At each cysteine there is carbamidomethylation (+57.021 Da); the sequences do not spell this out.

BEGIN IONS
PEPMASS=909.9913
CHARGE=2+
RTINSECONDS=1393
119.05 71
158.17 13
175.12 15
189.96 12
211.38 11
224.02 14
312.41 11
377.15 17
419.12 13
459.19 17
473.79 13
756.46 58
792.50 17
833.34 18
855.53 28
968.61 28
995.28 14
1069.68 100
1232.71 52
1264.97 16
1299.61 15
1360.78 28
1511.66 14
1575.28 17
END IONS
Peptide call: (pyro)-QVTM(ox)QYTLVNQILLR
Est. probability: 0.99
Close rivals: none found
Formula: C81H135N21O24S
Calculated monoisotopic mass: 1817.9710 Da
Matched intensity: 56%
Neutral mass: 1817.968 Da
Order not shown by the fragments: Q1-M4, N10-L14
Ions assigned: 175.12 = y1+, 459.19 = b4+, 756.46 = y6+, 833.34 = b7-H2O+, 855.53 = y7+, 968.61 = y8+, 1069.68 = y9+, 1232.71 = y10+, 1360.78 = y11+

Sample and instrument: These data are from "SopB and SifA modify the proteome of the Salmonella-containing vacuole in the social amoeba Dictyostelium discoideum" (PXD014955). Species listed for the study: Dictyostelium discoideum and Salmonella enterica subsp. enterica serovar Typhimurium str. 14028S. Enzyme: trypsin. Setup: Q Exactive, HCD.